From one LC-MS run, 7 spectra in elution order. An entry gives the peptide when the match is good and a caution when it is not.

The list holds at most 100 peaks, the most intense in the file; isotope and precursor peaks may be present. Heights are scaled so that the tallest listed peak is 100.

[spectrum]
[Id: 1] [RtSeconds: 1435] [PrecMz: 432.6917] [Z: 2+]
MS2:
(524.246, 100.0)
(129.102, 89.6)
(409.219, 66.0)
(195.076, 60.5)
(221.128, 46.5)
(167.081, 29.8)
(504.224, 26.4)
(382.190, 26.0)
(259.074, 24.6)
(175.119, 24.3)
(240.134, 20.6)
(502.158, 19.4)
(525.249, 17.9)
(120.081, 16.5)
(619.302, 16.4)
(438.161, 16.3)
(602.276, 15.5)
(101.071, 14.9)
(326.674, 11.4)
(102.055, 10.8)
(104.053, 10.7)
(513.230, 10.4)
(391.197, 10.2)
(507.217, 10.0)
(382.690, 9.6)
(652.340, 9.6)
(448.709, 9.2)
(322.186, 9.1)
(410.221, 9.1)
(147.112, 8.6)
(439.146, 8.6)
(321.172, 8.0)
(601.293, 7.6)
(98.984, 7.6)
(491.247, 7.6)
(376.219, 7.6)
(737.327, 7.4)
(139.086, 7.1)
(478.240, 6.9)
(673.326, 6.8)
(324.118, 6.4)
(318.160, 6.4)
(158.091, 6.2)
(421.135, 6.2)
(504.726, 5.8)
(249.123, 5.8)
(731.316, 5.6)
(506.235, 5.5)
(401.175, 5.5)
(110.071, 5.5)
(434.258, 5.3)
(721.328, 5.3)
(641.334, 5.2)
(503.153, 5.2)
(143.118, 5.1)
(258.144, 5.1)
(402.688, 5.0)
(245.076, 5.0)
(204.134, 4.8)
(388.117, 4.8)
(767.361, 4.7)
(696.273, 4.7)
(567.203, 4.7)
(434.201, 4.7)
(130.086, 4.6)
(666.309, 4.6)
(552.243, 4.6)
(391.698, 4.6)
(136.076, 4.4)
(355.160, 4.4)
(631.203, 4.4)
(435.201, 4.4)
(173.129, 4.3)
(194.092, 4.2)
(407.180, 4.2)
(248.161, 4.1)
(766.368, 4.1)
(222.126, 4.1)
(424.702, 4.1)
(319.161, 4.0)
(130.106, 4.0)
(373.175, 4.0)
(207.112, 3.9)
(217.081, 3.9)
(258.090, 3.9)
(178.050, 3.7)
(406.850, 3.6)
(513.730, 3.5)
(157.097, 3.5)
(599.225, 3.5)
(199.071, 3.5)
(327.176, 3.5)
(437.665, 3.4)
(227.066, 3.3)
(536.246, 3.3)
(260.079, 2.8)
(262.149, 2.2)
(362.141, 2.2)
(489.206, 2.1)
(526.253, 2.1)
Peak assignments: none
Rank 1: unknown

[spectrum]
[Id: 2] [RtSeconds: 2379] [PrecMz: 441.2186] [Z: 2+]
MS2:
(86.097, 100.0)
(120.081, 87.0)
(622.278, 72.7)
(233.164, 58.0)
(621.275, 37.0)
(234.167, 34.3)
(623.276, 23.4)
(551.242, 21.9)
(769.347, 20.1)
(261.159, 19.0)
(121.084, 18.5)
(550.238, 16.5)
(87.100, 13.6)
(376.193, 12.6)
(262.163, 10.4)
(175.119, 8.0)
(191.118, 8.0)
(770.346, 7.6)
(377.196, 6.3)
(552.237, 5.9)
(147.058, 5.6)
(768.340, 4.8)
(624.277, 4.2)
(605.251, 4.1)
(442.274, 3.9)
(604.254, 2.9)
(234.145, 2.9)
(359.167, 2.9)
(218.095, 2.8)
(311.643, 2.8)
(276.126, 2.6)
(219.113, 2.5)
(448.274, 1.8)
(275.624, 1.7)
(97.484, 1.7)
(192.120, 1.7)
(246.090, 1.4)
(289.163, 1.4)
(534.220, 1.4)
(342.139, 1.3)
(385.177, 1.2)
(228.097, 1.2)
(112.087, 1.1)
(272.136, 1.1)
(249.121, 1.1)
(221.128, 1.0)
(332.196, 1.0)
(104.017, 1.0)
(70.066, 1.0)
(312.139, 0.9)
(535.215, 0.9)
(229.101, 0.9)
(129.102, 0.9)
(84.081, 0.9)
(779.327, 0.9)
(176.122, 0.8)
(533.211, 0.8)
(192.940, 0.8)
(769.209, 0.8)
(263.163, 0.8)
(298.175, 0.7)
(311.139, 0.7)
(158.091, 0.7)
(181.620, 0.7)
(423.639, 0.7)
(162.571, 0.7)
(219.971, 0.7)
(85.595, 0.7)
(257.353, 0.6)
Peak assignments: none
Rank 1: no reliable match

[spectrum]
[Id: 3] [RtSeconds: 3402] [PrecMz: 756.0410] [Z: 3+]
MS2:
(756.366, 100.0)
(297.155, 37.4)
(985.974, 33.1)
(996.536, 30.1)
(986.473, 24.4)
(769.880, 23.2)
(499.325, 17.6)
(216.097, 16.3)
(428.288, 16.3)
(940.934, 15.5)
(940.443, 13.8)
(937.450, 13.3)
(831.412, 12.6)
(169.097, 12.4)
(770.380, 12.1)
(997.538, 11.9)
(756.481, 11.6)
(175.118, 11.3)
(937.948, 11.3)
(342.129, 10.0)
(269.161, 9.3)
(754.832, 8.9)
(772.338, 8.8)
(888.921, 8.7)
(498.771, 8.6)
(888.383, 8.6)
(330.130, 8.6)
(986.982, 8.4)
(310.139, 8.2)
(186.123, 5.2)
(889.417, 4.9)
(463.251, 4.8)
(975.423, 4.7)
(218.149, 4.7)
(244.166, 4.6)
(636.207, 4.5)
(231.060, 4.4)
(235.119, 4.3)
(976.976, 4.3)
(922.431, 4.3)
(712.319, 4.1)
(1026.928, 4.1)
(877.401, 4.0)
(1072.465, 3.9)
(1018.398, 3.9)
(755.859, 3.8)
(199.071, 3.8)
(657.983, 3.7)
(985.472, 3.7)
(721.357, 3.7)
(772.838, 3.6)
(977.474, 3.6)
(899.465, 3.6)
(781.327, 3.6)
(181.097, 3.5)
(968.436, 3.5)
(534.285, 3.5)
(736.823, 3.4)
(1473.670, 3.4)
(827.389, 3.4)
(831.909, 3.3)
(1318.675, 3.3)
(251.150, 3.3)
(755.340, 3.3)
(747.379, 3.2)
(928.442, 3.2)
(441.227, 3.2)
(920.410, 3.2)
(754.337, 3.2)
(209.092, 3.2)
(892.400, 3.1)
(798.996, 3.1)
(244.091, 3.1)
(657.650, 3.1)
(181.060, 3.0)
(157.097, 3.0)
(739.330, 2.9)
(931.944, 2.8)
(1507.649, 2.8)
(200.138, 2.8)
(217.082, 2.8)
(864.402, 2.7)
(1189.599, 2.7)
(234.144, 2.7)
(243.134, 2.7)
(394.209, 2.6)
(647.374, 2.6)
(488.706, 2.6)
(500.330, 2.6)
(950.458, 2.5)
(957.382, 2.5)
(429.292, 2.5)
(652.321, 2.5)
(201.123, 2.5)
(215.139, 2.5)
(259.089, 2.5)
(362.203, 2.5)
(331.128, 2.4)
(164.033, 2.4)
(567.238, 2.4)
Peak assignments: none
Rank 1: no confident match

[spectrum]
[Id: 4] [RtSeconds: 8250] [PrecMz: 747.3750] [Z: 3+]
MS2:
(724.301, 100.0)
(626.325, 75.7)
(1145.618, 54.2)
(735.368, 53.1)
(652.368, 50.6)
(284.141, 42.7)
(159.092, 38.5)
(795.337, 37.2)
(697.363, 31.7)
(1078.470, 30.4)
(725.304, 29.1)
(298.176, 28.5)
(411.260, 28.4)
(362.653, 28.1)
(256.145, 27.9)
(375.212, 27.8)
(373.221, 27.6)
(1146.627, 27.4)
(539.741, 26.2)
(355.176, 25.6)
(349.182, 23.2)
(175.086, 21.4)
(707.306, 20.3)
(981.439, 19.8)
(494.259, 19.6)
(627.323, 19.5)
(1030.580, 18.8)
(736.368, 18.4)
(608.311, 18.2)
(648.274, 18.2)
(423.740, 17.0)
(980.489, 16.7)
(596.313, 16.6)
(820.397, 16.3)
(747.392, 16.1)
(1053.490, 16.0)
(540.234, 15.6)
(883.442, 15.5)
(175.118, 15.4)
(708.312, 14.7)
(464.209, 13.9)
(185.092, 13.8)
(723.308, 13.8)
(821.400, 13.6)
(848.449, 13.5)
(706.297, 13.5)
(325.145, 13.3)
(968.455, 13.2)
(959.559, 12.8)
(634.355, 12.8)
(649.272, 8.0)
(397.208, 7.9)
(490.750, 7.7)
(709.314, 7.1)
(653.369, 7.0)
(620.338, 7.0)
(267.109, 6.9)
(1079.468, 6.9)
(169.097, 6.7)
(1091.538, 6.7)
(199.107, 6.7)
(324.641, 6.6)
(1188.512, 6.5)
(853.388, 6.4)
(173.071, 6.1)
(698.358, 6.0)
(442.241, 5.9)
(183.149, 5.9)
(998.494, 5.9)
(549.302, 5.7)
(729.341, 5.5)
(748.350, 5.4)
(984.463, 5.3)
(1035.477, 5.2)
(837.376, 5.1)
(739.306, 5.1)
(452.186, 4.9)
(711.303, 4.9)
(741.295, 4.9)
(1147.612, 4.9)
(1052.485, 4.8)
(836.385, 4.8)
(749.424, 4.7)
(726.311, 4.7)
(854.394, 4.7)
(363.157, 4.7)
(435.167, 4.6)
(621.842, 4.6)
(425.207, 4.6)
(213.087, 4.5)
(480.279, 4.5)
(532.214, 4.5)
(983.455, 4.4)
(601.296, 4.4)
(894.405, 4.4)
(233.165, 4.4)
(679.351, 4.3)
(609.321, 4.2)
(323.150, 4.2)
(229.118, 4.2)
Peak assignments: none
Rank 1: no confident match

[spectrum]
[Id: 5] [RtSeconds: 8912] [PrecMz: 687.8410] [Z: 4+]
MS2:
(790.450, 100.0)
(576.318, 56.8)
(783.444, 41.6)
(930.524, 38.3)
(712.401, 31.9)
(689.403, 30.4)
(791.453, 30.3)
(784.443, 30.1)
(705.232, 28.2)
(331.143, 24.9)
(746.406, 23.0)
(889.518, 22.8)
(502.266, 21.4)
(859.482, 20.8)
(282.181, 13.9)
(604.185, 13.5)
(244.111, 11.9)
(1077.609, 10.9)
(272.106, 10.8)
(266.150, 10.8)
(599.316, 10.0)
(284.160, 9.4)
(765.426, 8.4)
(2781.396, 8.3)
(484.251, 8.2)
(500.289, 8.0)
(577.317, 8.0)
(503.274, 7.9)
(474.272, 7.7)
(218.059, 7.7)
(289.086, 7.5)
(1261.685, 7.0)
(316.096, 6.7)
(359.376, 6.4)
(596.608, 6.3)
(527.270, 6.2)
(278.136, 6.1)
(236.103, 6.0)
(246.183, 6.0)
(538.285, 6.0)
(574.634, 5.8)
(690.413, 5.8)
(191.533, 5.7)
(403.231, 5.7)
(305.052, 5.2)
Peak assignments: none
Rank 1: no reliable match

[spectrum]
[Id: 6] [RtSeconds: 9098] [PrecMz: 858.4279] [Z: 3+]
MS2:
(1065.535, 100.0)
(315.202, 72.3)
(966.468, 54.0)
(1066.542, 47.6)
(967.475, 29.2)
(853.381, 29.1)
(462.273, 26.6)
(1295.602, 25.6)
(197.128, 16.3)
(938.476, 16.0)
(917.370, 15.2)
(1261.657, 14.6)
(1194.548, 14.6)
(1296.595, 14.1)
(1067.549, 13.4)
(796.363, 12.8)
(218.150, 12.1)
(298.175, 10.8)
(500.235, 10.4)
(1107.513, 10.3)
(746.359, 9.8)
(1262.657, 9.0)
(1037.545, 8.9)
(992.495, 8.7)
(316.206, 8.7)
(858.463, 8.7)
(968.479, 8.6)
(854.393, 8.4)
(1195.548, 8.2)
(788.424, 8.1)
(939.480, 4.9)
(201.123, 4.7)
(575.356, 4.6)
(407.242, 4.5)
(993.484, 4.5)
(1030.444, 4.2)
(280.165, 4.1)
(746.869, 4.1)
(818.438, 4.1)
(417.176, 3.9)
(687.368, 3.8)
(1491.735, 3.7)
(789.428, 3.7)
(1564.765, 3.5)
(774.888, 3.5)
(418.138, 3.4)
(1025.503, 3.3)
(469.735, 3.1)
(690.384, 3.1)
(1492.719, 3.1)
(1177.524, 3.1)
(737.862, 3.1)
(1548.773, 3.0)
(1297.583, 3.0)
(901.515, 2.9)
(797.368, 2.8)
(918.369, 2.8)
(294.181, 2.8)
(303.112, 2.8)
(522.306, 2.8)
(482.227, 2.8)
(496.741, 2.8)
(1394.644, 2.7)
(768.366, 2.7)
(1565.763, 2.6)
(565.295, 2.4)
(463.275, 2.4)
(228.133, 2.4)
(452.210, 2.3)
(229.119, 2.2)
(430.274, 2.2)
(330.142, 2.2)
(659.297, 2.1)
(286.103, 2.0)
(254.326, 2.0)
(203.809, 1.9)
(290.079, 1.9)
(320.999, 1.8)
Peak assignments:
y5++ 280.17
y4 430.27
b5-H2O 452.21
b6-H2O 565.30
y14++ 774.89
y7 788.42
y7 isotope 789.43
y8 901.52
y17++ 938.48
b10 1025.50
y14 1548.77
Rank 1: ESGPVLDMPVPSSFNDITQEAALR
P(correct): 60%

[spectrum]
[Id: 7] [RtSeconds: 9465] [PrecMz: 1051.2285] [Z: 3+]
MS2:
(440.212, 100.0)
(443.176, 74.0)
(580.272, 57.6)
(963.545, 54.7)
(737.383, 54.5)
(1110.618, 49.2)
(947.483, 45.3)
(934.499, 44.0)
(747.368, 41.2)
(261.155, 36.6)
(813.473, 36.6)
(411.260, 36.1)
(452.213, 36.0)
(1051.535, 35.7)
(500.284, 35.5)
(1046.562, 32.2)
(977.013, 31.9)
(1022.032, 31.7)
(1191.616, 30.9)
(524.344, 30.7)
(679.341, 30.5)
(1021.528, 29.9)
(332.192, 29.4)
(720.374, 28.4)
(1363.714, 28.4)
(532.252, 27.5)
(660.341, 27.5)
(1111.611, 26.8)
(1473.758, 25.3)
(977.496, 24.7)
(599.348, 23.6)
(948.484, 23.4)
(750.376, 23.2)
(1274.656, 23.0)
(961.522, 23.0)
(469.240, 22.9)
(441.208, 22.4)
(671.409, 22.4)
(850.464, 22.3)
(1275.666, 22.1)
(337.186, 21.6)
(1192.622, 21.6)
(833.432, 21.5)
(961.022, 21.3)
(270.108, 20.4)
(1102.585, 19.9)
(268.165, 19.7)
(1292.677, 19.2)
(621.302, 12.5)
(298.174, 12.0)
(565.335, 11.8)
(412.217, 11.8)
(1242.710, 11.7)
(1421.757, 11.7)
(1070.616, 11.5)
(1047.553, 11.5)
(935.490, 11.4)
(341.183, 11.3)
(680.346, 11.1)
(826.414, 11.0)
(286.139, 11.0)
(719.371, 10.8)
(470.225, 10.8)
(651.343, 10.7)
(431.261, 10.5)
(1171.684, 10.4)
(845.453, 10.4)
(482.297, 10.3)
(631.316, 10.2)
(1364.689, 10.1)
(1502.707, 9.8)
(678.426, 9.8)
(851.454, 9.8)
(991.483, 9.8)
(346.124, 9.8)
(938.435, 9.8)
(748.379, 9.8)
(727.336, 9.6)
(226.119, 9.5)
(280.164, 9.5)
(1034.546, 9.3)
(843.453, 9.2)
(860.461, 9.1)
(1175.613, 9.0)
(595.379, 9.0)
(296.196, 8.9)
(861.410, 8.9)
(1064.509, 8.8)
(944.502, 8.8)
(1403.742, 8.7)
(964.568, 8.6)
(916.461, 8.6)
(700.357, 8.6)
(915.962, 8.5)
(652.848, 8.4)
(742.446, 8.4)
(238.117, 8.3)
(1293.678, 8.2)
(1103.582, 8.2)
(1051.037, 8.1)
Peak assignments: none
Rank 1: unidentified

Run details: Sample origin: Mus musculus. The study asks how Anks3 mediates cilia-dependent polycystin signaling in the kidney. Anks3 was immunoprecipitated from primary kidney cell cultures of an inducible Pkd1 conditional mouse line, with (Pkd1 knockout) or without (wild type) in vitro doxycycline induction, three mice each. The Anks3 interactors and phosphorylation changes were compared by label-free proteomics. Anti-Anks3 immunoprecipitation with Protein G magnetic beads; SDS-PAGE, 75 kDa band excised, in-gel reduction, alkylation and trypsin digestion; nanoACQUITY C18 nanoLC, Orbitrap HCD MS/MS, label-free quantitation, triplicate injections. Sample conditions: strain: Pkd1 flox/flox; Pax8rtTA; TetOCre; material: primary kidney cell culture; extract: anti-Anks3 immunoprecipitate, 75 kDa gel band. Digestion of the proteins employed trypsin. MS/MS acquired on Q Exactive Plus.